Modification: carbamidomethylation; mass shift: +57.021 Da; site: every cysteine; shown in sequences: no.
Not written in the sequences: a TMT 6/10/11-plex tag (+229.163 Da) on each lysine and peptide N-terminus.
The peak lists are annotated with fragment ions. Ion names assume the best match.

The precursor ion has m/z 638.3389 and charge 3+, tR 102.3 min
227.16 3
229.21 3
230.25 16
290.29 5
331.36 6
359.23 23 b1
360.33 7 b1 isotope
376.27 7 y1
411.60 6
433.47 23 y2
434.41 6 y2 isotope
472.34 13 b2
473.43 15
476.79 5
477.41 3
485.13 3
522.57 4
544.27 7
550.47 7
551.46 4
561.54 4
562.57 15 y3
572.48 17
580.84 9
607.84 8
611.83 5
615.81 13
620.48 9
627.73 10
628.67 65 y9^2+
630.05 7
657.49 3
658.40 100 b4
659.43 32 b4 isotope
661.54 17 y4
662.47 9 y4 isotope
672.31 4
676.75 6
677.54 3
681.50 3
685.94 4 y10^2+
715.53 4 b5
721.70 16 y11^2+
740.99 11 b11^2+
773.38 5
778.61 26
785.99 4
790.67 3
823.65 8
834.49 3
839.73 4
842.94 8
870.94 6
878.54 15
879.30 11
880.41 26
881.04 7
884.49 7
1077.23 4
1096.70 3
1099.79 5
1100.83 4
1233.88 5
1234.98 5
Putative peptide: EIADGLCLEVEGK, carrying a sodium ion in place of a proton (+21.982 Da) at an undetermined site (confidence 90%)
Source protein: Translationally-controlled tumor protein (Tpt1, P63028)

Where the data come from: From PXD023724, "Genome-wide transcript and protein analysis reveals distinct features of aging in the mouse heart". The sample was sourced from Mus musculus. Proteolytic enzyme: trypsin. MS instrument: Orbitrap Fusion | fragmentation: CID. Low-resolution MS/MS; allow 0.5 m/z on fragment masses.